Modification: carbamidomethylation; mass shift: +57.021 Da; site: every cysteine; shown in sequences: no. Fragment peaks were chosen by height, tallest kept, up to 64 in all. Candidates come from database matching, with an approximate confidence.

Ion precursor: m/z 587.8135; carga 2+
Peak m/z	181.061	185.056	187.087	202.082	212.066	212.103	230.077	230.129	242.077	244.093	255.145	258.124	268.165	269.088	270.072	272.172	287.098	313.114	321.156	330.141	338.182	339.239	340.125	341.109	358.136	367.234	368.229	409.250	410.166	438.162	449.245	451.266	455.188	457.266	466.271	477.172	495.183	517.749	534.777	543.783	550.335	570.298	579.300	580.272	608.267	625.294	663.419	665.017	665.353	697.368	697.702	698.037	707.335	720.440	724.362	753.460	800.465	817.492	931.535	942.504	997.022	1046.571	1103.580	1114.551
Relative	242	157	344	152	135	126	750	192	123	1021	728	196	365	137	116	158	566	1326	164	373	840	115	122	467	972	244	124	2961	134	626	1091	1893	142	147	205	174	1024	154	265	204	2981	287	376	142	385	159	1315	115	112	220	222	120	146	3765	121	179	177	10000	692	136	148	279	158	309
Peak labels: y7 = 817.492, y6 = 720.440, y4 = 550.335, y7 2+ = 409.250, y3 = 451.266, y5 = 663.419, b6-NH3 = 495.183, b3 = 244.093, b4 = 358.136, y2 = 338.182, int(DN) = 230.077, y8 = 931.535, b5-NH3 = 438.162, int(GDN) = 287.098, b4-NH3 = 341.109, b7-NH3 = 608.267, prec-NH3 2+ = 579.300, a4 = 330.141, int(PGL) = 268.165, y9 = 1046.571, int(PGLV) = 367.234, y8 2+ = 466.271, y10-NH3 2+ = 543.783, y7-NH3 = 800.465, y2-NH3 = 321.156, b7 = 625.294, y10 = 1103.580, int(DN-CO) = 202.082, b8-NH3 = 707.335, b5 = 455.188, int(NP) = 212.103, b4-H2O = 340.125, b8 = 724.362
Proposed peptide: AGDNPGLVLYR
Certainty: 99%
Elemental formula: C52H83N15O16
Error: -1.5 ppm
Matched intensity: 81%
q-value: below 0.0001
Observed mass: 1173.612 Da

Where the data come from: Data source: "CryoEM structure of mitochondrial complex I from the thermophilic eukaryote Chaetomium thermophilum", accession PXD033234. The origin of the sample is Thermochaetoides thermophila. Experimental condition: material: purified mitochondrial complex I. The sample was digested using trypsin. Instrument and fragmentation method: Orbitrap Fusion Lumos, HCD.